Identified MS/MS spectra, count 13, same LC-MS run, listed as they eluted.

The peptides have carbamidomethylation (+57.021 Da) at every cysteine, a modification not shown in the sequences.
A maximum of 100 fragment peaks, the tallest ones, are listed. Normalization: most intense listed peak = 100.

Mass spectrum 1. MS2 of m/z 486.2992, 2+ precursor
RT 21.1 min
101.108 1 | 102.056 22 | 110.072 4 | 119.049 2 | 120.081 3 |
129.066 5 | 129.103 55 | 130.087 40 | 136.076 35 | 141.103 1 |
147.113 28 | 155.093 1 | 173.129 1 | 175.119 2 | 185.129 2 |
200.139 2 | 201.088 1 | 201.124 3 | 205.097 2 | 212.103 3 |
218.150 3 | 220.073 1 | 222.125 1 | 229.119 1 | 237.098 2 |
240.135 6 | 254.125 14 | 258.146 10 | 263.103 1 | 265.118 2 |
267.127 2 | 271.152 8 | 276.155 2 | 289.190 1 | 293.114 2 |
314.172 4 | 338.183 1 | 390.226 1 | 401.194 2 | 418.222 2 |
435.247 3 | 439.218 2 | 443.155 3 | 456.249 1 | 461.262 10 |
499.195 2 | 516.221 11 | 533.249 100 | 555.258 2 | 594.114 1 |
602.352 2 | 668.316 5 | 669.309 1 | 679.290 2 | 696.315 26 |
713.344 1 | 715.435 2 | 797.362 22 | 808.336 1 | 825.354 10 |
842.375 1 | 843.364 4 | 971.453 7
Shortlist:
1) KQIAELAAK (99%)
PTMs: none | Calculated monoisotopic mass: 970.5811 Da
What each peak is:
  129.10 y1-H2O
  130.09 y1-NH3
  147.11 y1
  102.06 Imm-E
  240.14 b2-NH3
  218.15 y2
  201.12 y2-NH3
  602.35 y6
  715.44 y7
  200.14 y2-H2O
  289.19 y3
  101.11 a1
Likely co-fragmented peptide: NRFDYEK (2+, m/z 486.23): b2 271.15, y2 276.16, b3 418.22, y3 439.22, b4 533.25, b5 696.32, b6 825.35

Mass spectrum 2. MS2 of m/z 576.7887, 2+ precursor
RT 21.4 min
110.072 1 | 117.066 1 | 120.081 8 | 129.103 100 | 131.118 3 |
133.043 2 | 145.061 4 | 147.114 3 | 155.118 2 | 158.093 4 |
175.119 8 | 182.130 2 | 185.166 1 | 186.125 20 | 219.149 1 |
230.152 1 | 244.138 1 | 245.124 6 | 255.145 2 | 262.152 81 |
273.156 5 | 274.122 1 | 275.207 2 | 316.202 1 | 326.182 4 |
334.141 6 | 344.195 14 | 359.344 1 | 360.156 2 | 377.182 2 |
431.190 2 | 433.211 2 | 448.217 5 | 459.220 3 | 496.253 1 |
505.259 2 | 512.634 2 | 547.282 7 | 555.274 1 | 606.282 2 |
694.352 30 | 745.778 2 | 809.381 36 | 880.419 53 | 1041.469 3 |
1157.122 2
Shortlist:
1) SGKADFVADSR (99%)
PTMs: none | Calculated monoisotopic mass: 1151.5571 Da
What each peak is:
  262.15 y2
  880.42 y8
  809.38 y7
  694.35 y6
  186.13 internal GK
  344.20 b4
  120.08 Imm-F
  175.12 y1
  547.28 y5
  334.14 internal ADF
  245.12 y2-NH3
  273.16 b3
  448.22 y4
  158.09 y1-NH3
  326.18 b4-H2O
  145.06 b2
  459.22 b5
  255.15 b3-H2O
  377.18 y3
  431.19 y4-NH3
  433.21 internal ADFV
  360.16 y3-NH3
  606.28 b6
  117.07 a2
  496.25 y9-NH3 2+
  244.14 y2-H2O
  316.20 a4

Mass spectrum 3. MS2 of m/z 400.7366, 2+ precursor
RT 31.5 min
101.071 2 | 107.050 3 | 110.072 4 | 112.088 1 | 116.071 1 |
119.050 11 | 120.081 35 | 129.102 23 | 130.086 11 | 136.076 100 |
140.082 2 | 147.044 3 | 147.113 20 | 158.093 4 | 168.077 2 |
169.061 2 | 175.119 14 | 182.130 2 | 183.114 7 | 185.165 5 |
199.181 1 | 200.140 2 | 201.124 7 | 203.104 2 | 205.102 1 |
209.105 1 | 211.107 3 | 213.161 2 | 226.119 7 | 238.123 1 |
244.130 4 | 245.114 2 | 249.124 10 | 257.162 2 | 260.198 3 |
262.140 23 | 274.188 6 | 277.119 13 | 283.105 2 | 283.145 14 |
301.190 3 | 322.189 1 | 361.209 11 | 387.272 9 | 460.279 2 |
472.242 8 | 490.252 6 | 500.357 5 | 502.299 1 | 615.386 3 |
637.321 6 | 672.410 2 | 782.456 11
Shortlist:
1) QGDLLVR (90%)
PTMs: none | Calculated monoisotopic mass: 799.4552 Da
What each peak is:
  175.12 y1
  387.27 y3
  274.19 y2
  500.36 y4
  158.09 a2
  615.39 y5
  101.07 a1
  257.16 y2-NH3
  283.11 b3-H2O
  672.41 y6
  168.08 b2-H2O
  169.06 b2-NH3
  112.09 Imm-R-NH3

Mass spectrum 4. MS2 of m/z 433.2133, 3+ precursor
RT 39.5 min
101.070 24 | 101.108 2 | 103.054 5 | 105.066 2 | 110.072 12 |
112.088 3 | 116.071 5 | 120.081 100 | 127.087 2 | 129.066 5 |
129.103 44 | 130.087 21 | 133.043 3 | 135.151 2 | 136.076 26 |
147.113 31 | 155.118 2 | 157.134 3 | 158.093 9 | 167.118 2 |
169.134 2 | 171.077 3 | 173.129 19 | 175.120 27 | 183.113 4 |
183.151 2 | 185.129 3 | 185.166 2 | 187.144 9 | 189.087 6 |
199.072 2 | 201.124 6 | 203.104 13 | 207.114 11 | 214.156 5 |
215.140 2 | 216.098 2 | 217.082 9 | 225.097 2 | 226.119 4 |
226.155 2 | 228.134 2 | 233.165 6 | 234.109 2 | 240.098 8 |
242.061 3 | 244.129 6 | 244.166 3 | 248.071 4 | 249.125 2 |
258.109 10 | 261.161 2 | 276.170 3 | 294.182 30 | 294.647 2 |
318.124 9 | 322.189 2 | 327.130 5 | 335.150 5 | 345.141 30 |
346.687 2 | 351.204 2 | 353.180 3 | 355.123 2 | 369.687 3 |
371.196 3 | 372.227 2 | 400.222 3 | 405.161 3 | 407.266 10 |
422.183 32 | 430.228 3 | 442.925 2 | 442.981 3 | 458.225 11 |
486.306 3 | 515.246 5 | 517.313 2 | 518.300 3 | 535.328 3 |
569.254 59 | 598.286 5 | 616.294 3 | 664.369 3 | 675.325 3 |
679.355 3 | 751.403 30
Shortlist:
1) KDGVDTIFSCR (99%)
PTMs: only the fixed ones | Calculated monoisotopic mass: 1296.6132 Da
What each peak is:
  120.08 Imm-F
  569.25 y4
  422.18 y3
  175.12 y1
  318.12 y2-NH3
  158.09 y1-NH3
  244.13 b2
  515.25 b5
  335.15 y2
  598.29 b6-H2O
  226.12 b2-H2O
  400.22 b4
  616.29 b6
  405.16 y3-NH3
  133.04 Imm-C(cam)
  112.09 Imm-R-NH3
  372.23 a4
  101.11 a1
  249.13 b5-H2O 2+
Likely co-fragmented peptide: LSEQLFK (2+, m/z 432.75): y1 147.11, b2 201.12, y2 294.18, y3 407.27, b4 458.23, y4 535.33, y5 664.37, y6 751.40

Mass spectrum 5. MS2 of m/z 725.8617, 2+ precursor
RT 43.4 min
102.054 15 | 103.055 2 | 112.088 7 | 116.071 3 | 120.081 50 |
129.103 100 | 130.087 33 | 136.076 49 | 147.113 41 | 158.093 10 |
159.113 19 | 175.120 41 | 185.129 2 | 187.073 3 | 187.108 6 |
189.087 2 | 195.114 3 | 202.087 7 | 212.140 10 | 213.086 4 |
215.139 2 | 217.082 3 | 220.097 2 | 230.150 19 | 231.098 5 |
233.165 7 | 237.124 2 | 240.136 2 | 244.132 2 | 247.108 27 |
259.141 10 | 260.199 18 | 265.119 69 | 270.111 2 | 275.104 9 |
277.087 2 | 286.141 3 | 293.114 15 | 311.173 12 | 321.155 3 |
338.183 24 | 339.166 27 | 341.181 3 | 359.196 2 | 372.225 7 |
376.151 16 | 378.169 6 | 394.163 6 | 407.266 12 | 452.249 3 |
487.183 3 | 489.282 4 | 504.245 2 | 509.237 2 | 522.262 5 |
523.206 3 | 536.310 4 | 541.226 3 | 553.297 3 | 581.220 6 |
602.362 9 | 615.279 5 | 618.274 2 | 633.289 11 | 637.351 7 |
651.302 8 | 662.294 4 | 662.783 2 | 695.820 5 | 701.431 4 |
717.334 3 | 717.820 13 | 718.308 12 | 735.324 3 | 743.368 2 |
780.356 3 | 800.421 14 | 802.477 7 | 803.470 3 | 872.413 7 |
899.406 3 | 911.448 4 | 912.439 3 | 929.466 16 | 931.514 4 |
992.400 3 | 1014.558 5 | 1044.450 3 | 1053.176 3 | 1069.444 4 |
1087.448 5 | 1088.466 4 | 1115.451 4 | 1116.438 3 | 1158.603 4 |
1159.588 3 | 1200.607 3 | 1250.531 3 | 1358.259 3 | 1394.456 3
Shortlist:
1) EYTKEYTEFLK (99%)
PTMs: none | Calculated monoisotopic mass: 1449.7028 Da
What each peak is:
  129.10 y1-H2O
  265.12 a2
  120.08 Imm-F
  136.08 Imm-Y
  147.11 y1
  130.09 y1-NH3
  230.15 internal TK
  260.20 y2
  376.15 b3-H2O
  929.47 y7
  102.05 a1
  293.11 b2
  800.42 y6
  407.27 y3
  633.29 b5-H2O
  212.14 internal TK-H2O
  275.10 b2-H2O
  651.30 b5
  637.35 y5
  394.16 b3
  378.17 internal TEF
  231.10 internal TE
  522.26 b4
  911.45 y7-H2O
  1158.60 y9
  536.31 y4
  213.09 internal TE-H2O
  912.44 y7-NH3
  1044.45 b8
  523.21 internal EYTE
  341.18 internal TKE-H2O
  359.20 internal TKE
  504.25 b4-H2O

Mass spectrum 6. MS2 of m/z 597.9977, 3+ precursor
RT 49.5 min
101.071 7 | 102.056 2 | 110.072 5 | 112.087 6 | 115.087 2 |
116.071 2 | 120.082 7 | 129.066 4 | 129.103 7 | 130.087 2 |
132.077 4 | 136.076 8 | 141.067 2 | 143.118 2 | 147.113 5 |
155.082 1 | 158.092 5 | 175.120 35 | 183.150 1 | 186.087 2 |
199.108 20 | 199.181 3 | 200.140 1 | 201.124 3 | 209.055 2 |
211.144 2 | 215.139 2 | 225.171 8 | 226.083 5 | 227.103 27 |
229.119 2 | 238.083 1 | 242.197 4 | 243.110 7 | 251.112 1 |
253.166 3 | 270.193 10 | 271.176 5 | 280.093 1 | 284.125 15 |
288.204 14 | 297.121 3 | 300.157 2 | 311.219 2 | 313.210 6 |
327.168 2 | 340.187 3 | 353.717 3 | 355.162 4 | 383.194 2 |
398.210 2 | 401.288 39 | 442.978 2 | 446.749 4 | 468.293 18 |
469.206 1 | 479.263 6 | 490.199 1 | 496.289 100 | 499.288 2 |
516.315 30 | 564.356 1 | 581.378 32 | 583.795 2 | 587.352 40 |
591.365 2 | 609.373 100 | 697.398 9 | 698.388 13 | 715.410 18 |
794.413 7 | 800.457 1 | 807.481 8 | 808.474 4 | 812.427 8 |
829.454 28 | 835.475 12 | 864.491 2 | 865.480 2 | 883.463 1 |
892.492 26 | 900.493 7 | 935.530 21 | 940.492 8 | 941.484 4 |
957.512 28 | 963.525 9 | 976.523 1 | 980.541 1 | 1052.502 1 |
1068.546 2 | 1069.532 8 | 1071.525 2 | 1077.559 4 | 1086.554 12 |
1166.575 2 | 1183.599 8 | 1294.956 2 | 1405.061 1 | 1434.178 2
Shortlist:
1) RLPELPEGANQADILR (99%)
PTMs: none | Calculated monoisotopic mass: 1790.9639 Da
What each peak is:
  609.37 b5
  496.29 b4
  587.35 y5
  401.29 y3
  175.12 y1
  581.38 a5
  516.32 y4
  957.51 y9
  829.45 y7
  227.10 internal PE
  892.49 b8
  935.53 a9
  199.11 internal PE-CO
  715.41 y6
  468.29 a4
  284.13 internal PEG
  288.20 y2
  698.39 y6-NH3
  1086.55 y10
  835.48 b7
  270.19 b2
  963.53 b9
  697.40 y6-H2O
  812.43 y7-NH3
  940.49 y9-NH3
  1069.53 y10-NH3
  1183.60 y11
  243.11 internal NQ
  900.49 y8
  101.07 Imm-Q
  112.09 Imm-R-NH3
  479.26 y9 2+
  271.18 y2-NH3
  158.09 y1-NH3
  446.75 b8 2+
  129.07 internal GA
  242.20 a2
  355.16 internal PEGA
  201.12 internal DI-CO
  253.17 b2-NH3
  353.72 b6 2+
  340.19 internal LPE
  1166.58 y11-NH3
  864.49 a8
  186.09 internal AN
  499.29 y4-NH3
  300.16 internal ADI
  102.06 Imm-E
  583.80 y11-NH3 2+
  1068.55 y10-H2O
  591.37 b5-H2O
  211.14 internal LP
  229.12 internal DI
  469.21 internal PEGAN
  883.46 y8-NH3
  183.15 internal LP-CO

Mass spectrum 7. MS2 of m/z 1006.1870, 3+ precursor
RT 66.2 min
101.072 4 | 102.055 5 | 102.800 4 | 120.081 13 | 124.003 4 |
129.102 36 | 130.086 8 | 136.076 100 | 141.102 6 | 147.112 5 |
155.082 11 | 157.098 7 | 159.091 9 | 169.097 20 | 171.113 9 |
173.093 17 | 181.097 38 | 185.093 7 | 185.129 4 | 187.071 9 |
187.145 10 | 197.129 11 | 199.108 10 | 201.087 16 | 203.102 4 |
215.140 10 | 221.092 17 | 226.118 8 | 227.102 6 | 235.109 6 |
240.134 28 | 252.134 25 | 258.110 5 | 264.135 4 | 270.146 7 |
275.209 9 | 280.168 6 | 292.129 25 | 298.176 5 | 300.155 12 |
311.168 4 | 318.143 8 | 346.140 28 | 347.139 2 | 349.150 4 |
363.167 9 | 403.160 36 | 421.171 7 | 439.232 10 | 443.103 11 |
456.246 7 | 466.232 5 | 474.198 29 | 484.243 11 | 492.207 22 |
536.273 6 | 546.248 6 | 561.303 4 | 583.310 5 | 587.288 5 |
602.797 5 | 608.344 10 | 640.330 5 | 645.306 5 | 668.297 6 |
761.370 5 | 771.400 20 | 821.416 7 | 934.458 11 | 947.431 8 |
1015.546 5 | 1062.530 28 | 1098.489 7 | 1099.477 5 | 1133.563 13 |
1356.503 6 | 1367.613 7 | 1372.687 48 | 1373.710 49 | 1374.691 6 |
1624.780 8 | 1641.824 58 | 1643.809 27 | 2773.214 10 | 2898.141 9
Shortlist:
1) EAYGAIGVGEITTIPTAPAAAGAYYAFDKK (99%)
PTMs: none | Calculated monoisotopic mass: 3015.5230 Da
What each peak is:
  136.08 Imm-Y
  1641.82 y16
  1372.69 y13
  181.10 internal PT-H2O
  129.10 y1-H2O
  403.16 b4-H2O
  474.20 b5-H2O
  1062.53 y9
  240.13 internal APA
  346.14 b3-H2O
  252.13 internal PTA-H2O
  292.13 internal AYG
  492.21 b5
  169.10 internal AP
  771.40 y6
  173.09 a2
  221.09 internal YG
  201.09 b2
  1133.56 y10
  120.08 Imm-F
  300.16 internal GEI
  197.13 internal IT-H2O
  934.46 y7
  199.11 internal PT
  215.14 internal IT
  187.15 internal IT-CO
  439.23 internal PAAAGA
  608.34 y5
  171.11 internal IG
  187.07 internal GE
  363.17 internal AYGA
  275.21 y2
  1624.78 y16-NH3
  947.43 b10
  130.09 y1-NH3
  421.17 b4
  185.09 internal TT-H2O
  157.10 internal GV
  270.15 internal PTA
  821.42 y16 2+
  141.10 internal AP-CO
  235.11 internal AY
  102.06 a1
  761.37 b8
  587.29 b6-H2O
  602.80 y11 2+
  147.11 y1
  203.10 internal TT
  311.17 internal APAA
  185.13 internal AI

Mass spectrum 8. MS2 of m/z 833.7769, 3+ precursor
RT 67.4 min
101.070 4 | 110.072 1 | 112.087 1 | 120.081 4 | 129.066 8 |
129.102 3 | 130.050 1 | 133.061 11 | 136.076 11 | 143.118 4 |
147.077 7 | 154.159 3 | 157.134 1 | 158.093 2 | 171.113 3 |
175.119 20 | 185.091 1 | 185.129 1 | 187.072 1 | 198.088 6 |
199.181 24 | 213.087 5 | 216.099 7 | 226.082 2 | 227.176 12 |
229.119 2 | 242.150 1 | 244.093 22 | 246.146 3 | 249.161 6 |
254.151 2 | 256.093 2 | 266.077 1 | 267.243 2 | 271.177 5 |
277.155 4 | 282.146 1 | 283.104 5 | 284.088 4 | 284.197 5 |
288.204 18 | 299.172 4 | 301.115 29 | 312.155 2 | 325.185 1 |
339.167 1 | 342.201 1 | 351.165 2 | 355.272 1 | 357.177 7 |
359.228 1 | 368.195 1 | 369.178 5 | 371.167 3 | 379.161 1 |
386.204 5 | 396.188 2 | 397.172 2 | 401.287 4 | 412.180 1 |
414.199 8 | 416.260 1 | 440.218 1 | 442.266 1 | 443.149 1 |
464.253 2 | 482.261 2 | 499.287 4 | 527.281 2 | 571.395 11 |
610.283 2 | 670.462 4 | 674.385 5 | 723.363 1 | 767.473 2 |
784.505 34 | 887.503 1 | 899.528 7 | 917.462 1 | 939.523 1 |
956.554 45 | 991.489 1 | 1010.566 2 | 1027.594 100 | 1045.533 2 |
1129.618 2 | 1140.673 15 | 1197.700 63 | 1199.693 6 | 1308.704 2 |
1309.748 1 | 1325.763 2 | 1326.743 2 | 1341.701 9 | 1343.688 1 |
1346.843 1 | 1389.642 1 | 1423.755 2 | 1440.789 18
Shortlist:
1) KLIFDEGNQIPDLENVGITDIR (90%)
PTMs: none | Calculated monoisotopic mass: 2498.3017 Da
What each peak is:
  175.12 y1
  288.20 y2
  1341.70 y12
  674.39 y6
  386.20 y3-NH3
  271.18 y2-NH3
  120.08 Imm-F
  101.07 Imm-Q
  158.09 y1-NH3
  1129.62 y10
  1045.53 b9
  887.50 y8
  355.27 b3
  112.09 Imm-R-NH3

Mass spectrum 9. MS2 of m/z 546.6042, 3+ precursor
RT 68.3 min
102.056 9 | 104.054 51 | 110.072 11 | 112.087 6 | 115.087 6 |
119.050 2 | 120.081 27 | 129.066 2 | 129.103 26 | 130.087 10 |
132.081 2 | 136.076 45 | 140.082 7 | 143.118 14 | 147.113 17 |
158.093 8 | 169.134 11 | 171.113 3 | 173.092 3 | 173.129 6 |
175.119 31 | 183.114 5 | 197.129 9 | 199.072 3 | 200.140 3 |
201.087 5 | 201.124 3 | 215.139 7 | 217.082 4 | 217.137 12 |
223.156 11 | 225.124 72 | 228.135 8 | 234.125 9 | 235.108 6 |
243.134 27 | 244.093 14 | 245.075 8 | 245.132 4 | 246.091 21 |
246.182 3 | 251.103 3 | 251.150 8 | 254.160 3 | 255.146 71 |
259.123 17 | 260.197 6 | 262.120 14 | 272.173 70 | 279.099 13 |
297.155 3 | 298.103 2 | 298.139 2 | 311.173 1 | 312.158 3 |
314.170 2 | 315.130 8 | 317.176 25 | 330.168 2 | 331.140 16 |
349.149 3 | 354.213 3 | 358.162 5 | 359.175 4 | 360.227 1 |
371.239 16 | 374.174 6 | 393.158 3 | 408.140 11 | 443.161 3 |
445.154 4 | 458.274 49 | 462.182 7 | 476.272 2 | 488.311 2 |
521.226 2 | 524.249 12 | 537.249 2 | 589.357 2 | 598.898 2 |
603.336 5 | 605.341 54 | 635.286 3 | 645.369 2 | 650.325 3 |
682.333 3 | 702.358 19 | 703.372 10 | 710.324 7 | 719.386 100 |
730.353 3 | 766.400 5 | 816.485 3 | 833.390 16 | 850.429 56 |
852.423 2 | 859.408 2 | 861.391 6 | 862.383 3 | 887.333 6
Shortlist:
1) NEAELDSIYDELVK (90%)
PTMs: none | Calculated monoisotopic mass: 1636.7832 Da
What each peak is:
  136.08 Imm-Y
  129.10 y1-H2O
  147.11 y1
  244.09 b2
  130.09 y1-NH3
  102.06 Imm-E
  315.13 b3
  603.34 y5
  766.40 y6
  246.18 y2
  298.10 b3-NH3
  488.31 y4
Likely co-fragmented peptide: HIGTDWILNLSELK (3+, m/z 546.97): b2 251.15, y2 260.20, y4 476.27, b5 524.25, y5 589.36, b6 710.32, y7 816.49

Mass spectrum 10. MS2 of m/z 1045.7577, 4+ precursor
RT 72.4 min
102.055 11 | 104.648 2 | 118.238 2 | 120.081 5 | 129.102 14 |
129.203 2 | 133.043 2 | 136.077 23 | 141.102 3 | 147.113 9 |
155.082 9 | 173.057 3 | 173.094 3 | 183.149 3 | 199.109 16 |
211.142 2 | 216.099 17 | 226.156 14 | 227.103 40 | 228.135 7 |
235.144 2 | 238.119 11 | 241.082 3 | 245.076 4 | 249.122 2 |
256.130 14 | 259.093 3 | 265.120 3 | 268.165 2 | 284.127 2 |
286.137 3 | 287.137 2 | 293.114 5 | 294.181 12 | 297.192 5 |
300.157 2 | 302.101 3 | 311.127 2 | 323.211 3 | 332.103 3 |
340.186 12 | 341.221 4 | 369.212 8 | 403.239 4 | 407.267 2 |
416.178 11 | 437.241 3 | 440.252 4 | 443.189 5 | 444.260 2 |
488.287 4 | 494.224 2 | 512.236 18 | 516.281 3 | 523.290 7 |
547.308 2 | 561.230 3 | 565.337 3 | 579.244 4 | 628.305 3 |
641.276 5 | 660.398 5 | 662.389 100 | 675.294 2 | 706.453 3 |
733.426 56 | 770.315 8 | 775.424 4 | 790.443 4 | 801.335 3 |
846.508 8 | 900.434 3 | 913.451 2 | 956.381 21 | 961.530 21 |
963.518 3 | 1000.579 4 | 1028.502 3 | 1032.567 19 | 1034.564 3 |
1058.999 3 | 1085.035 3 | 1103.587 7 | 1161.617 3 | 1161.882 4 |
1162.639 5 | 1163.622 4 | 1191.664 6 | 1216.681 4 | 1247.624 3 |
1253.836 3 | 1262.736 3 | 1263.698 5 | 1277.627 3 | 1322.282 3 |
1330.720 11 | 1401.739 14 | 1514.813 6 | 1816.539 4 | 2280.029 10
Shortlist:
1) APKPEPIGPIYVCNGCAYEYVPELGDEEADIAPGTLFK (90%)
PTMs: only the fixed ones | Calculated monoisotopic mass: 4178.9857 Da
What each peak is:
  662.39 y6
  733.43 b7
  136.08 Imm-Y
  961.53 y9
  1032.57 y10
  512.24 internal PELGD
  256.13 internal PGT
  129.10 y1-H2O
  340.19 internal EPI
  294.18 y2
  238.12 internal PGT-H2O
  102.06 Imm-E
  2280.03 b20
  147.11 y1
  846.51 y8
  369.21 internal PGTL
  523.29 b5
  297.19 b3
  641.28 internal PELGDE
  120.08 Imm-F
  1000.58 b10
  790.44 b8
  1262.74 b12
  1059.00 b19 2+
  565.34 y5
  1161.62 y11
  332.10 internal CNG
  141.10 a2
  437.24 internal PEPI
  323.21 internal PKP
  302.10 internal GDE
  516.28 internal PGTLF
  407.27 y3
  133.04 Imm-C(cam)
  444.26 b9 2+
  268.17 internal PIG
  300.16 internal ELG

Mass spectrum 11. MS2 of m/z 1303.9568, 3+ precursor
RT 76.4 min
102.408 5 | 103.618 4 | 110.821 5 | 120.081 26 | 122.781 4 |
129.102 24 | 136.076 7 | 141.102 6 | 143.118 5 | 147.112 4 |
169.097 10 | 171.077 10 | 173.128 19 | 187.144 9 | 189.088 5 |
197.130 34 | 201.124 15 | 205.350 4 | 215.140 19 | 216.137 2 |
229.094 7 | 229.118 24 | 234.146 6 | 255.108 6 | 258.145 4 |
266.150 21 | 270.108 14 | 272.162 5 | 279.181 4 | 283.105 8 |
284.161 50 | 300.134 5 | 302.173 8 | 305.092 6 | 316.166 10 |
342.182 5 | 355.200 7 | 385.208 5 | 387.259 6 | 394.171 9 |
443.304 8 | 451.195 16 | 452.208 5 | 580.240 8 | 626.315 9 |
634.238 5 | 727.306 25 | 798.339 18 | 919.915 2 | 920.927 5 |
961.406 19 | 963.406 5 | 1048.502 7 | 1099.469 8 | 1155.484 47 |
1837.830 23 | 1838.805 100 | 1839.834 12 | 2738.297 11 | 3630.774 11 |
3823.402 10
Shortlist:
1) LTSIGNGAFYDCSGLTSITLPDGLTSIGHYAFEGCSK (90%)
PTMs: only the fixed ones | Calculated monoisotopic mass: 3908.8237 Da
What each peak is:
  1838.81 y17
  284.16 b3-H2O
  1155.48 y10
  197.13 b2-H2O
  120.08 Imm-F
  727.31 y6
  129.10 y1-H2O
  215.14 b2
  173.13 internal SI-CO
  961.41 y8
  798.34 y7
  451.20 y4
  201.12 internal SI
  270.11 internal PDG
  1839.83 b18-H2O
  2738.30 b27-NH3
  171.08 internal TS-H2O
  394.17 y3
  187.14 a2
  626.32 b7-NH3
  580.24 y5
  302.17 b3
  229.09 internal GNG
  136.08 Imm-Y
  305.09 internal CSG
  234.15 y2
  272.16 internal GLT
  189.09 internal TS
  258.15 internal SIG
  147.11 y1
  216.14 y2-H2O
  919.92 y17 2+

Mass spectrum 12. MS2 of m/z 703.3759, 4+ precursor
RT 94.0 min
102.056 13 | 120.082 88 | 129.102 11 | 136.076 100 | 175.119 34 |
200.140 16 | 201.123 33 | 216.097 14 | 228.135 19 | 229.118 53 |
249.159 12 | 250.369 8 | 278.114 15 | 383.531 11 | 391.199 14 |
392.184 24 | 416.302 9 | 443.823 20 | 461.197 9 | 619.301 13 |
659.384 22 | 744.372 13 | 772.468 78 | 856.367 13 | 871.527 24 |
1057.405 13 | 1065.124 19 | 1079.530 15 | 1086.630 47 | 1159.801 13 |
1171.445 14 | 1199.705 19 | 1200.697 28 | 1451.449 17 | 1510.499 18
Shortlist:
1) VEYINPFSEAAYNILSQVLGGEIKR (90%)
PTMs: none | Calculated monoisotopic mass: 2809.4650 Da
What each peak is:
  136.08 Imm-Y
  120.08 Imm-F
  772.47 y7
  229.12 b2
  1086.63 y10
  175.12 y1
  201.12 a2
  871.53 y8
  392.18 b3
  659.38 y6
  1199.71 y11
  228.14 internal IN
  200.14 y3-NH3 2+
  278.11 internal YN
  216.10 internal SQ
  391.20 internal YIN
  619.30 b5
  102.06 Imm-E
  416.30 y3

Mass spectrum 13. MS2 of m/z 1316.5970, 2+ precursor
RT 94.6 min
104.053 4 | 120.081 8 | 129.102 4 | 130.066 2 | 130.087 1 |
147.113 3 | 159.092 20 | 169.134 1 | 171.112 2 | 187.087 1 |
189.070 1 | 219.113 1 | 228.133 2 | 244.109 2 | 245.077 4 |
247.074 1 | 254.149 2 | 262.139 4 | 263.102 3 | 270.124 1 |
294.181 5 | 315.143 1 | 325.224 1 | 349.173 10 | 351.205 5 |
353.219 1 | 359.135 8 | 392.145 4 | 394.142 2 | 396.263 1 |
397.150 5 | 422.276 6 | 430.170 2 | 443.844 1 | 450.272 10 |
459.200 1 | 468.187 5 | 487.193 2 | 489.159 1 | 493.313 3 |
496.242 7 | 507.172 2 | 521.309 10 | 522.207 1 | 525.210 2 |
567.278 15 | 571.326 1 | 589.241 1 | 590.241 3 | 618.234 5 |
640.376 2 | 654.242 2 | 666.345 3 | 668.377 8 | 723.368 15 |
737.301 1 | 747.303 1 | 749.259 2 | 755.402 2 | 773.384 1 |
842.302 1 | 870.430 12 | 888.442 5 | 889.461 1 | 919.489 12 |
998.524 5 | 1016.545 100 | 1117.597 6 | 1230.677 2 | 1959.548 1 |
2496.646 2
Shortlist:
1) DGWAGMFDEFDMLTPPVGVAFSDK (99%)
PTMs: none | Calculated monoisotopic mass: 2631.1662 Da
What each peak is:
  1016.55 y10
  159.09 Imm-W
  723.37 y7
  567.28 y5
  919.49 y9
  450.27 internal PPVGV
  521.31 internal PPVGVA
  349.17 y3
  120.08 Imm-F
  359.14 b3
  496.24 y4
  1117.60 y11
  618.23 b6
  351.21 internal PPVG
  294.18 internal PPV
  998.52 y10-H2O
  392.15 internal FDE
  129.10 y1-H2O
  262.14 y2
  104.05 Imm-M
  245.08 internal DE
  666.35 y6
  147.11 y1
  590.24 a6
  263.10 internal FD
  254.15 internal PVG
  430.17 b4
  487.19 b5
  1230.68 y12
  244.11 internal GW
  394.14 internal MFD
  228.13 internal GVA
  171.11 internal VA
  507.17 internal DEFD
  315.14 internal GWA
  219.11 internal AF
  459.20 a5
  353.22 internal PVGV
  130.09 y1-NH3
  247.07 internal DM
  189.07 internal GM
  571.33 internal PVGVAF

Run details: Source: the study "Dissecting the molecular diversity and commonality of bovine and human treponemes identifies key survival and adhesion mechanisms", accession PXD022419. Cleavage enzyme: trypsin. The instrument in this experiment was Q Exactive.